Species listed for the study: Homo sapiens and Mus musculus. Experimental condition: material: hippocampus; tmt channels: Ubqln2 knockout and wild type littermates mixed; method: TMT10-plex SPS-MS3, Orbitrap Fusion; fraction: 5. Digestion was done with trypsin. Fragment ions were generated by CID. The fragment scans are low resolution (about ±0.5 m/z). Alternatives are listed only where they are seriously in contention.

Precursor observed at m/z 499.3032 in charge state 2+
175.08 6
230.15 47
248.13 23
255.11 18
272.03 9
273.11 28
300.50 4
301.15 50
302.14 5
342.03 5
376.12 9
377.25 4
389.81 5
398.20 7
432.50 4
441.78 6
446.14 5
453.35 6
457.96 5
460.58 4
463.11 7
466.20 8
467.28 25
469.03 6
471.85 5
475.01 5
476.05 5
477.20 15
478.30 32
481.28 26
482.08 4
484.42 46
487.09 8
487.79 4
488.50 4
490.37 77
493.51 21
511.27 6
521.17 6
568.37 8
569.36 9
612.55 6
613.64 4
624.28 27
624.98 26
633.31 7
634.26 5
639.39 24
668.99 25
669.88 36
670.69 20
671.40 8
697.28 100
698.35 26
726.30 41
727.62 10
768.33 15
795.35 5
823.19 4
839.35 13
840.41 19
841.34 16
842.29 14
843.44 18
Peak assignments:
* 175.08 = y1 +R
* 272.03 = y2 +P
* 487.09 = y5 +GAS
* 697.28 = y7 +PL
* 301.15 = b1 +[TMT6plex]-A
* 398.20 = b2 +P
* 511.27 = b3 +L
* 568.37 = b4 +G
* 639.39 = b5 +A
* 726.30 = b6 +S
* 255.11 = y2-17
* 342.03 = y3-17
* 273.11 = a1
* 490.37 = precursor-18^2+
* 698.35 = y7 iso1
Possible peptides:
- [TMT6plex]-APLGASPR (prob. 0.98)
Modifications: a TMT 6/10/11-plex tag on the N-terminus | Calculated monoisotopic mass: 996.5919 Da | Protein match: Phosphomevalonate kinase (Pmvk, Q9D1G2) | Location: 2-9 | Protein's organism: Mus musculus | Observed mass: 996.592 Da